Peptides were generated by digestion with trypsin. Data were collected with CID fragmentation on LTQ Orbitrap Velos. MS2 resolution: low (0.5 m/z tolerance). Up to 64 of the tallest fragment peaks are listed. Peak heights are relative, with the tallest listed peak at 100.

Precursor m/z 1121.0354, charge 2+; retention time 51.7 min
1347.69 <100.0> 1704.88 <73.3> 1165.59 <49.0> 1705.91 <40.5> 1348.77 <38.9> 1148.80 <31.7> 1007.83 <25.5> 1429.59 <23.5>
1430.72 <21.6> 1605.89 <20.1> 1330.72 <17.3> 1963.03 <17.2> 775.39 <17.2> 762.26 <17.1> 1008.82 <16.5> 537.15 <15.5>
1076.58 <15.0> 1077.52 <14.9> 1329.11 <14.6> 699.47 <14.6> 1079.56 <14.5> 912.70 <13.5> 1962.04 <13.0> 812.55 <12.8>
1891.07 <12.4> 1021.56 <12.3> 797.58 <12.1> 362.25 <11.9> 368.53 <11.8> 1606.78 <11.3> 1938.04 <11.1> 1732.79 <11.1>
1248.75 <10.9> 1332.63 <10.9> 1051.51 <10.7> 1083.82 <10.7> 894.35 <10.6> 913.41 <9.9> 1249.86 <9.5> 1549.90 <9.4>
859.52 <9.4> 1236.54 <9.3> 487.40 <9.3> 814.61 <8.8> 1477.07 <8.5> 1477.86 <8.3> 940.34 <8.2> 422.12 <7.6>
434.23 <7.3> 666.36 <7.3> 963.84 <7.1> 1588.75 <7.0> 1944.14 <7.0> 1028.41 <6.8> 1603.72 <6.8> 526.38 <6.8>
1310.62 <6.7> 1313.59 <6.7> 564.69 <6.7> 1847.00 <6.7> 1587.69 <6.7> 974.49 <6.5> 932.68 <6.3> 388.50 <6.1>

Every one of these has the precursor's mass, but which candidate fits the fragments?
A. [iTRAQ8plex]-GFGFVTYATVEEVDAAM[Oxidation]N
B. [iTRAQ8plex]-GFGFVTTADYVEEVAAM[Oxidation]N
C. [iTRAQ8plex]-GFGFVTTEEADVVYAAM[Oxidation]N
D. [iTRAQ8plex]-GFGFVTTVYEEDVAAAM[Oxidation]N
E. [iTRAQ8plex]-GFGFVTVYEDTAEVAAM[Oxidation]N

Candidate A. Matched b and y ions per candidate: 17 for A, 8 for B, 8 for C, 8 for D and 8 for E.

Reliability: 0.99
Matched peaks: {"362.25": "b1", "422.12": "y4", "537.15": "y5", "812.55": "b5", "894.35": "y8", "913.41": "b6", "1076.58": "b7", "1165.59": "y11", "1248.75": "b9", "1249.86": "b9 iso1", "1310.62": "y12-H2O", "1347.69": "b10", "1348.77": "b10 iso1", "1429.59": "y13", "1430.72": "y13 iso1", "1587.69": "b12-H2O", "1588.75": "b12-H2O iso1", "1605.89": "b12", "1606.78": "b12 iso1", "1704.88": "b13", "1705.91": "b13 iso1", "1732.79": "y16", "1891.07": "b15", "1944.14": "b16-H2O", "1962.04": "b16", "1963.03": "b16 iso1"}